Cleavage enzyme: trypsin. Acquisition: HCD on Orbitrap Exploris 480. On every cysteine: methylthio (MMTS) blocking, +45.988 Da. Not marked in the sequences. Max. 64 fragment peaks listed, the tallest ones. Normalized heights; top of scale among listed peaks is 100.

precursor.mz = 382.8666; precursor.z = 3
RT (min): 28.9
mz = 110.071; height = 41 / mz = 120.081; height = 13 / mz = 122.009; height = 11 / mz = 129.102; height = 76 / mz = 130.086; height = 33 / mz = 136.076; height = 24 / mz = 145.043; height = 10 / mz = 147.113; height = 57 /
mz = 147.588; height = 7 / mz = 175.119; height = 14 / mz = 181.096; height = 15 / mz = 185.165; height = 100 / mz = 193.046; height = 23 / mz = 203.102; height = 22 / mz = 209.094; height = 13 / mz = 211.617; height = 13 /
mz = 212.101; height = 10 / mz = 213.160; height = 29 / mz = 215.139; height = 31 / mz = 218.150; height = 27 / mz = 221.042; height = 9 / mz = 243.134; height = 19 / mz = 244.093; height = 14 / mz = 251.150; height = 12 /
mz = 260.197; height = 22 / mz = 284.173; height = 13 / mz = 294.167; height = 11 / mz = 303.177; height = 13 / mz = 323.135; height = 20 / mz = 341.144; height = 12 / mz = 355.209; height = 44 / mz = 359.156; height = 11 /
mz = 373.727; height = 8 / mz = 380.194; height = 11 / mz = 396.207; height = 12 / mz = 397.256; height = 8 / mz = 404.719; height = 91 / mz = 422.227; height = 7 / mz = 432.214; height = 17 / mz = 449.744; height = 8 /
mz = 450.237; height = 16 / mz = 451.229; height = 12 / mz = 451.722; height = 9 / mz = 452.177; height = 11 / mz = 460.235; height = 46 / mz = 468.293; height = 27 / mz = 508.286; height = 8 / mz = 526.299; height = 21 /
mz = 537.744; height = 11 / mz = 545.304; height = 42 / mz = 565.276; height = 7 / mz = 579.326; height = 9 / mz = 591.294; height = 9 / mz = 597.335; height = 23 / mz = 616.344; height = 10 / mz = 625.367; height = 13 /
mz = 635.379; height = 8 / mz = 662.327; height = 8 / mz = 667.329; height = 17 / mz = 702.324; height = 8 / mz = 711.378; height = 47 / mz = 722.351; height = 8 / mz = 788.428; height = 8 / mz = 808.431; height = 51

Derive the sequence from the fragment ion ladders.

For precursor m/z 382.8666 and charge 3+: neutral mass 1145.578 Da.

y series, C-terminal residue first, counted from water plus a proton (19.018):
y1 147.113: +128.095 = K
y2 284.173: +137.060 = H
y3 397.256: +113.083 = L/I
y4 526.299: +129.043 = E
y5 625.367: +99.068 = V
y6 788.428: +163.061 = Y
From the final y ion to the whole peptide (MH+): 358.16 = a stretch of undetermined residues

Reading, N- to C-terminus: [358.16 Da]YVELHK (unresolved stretches are given as masses). Read L as L or I.

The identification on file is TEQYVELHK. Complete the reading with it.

Gap 358.16 -> TEQ (358.149)
Whole peptide: calculated 1145.572 Da, measured 1145.578.

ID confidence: high, 99%
Peak assignments: 147.113 is y(1); 284.173 is y(2); 397.256 is y(3); 526.299 is y(4); 625.367 is y(5); 788.428 is y(6); 359.156 is b(3); 129.102 is y(1)-H2O; 130.086 is y(1)-NH3; 508.286 is y(4)-H2O; 449.744 is y(7)-H2O²⁺; 450.237 is y(7)-NH3²⁺; 341.144 is b(3)-H2O; 203.102 is a(2); 380.194 is int(ELH); 110.071 is imm H; 136.076 is imm Y